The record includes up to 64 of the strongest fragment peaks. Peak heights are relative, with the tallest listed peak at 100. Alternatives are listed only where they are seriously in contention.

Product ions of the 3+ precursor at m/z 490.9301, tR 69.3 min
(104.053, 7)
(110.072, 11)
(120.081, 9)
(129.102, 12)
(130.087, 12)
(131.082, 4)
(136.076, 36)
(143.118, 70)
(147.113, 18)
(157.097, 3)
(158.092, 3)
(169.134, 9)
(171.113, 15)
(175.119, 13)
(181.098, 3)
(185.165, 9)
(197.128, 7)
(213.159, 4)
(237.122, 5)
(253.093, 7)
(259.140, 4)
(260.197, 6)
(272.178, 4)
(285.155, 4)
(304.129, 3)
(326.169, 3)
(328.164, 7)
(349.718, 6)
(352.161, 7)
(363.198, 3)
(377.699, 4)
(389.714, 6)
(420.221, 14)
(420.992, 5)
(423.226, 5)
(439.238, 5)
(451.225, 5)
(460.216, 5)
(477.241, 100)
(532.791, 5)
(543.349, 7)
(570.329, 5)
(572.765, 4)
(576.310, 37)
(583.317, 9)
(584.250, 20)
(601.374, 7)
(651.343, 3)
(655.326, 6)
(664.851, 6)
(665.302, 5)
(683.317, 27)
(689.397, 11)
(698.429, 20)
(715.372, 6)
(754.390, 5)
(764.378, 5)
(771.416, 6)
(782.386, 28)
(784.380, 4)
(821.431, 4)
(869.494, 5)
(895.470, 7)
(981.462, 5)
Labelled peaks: 175.119 y1 +R, 363.198 y3 +ST, 420.221 y4 +G, 477.241 y5 +G, 576.310 y6 +V, 689.397 y7 +L, 584.250 b5, 683.317 b6 +V, 782.386 b7 +V, 895.470 b8 +L, 158.092 y1-NH3, 259.140 y2-NH3, 460.216 y5-NH3, 665.302 b6-H2O, 764.378 b7-H2O, 439.238 b8-H2O++, 655.326 a6, 754.390 a7, 129.102 VG-CO internal, 157.097 VG internal, 185.165 VL-CO internal, 213.159 VL internal, 253.093 HD internal, 352.161 VHD internal, 104.053 imm. M, 110.072 imm. H
Ranked matches:
1. MTVHDVVLVGGSTR (secure)
Modified residues: none; Elemental formula: C62H107N19O20S; Calculated mass: 1469.7660 Da; Share of listed intensity explained: 51%; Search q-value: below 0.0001; Order taken from the database: M1-D5, S12-T13
Another precursor seems to contribute: LGNPPMIIK (2+, m/z 491.79): 147.113 y1, 171.113 b2, 260.197 y2, 285.155 b3, 601.374 y5, 698.429 y6, 869.494 y8

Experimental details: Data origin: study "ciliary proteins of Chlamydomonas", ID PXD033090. The sample material stems from Chlamydomonas reinhardtii. Sample conditions: strain: 21gr (CC-1690, mt+); genotype: wild type; material: cilia. Cleaved with trypsin. MS2 spectra: HCD, acquired on Q Exactive HF.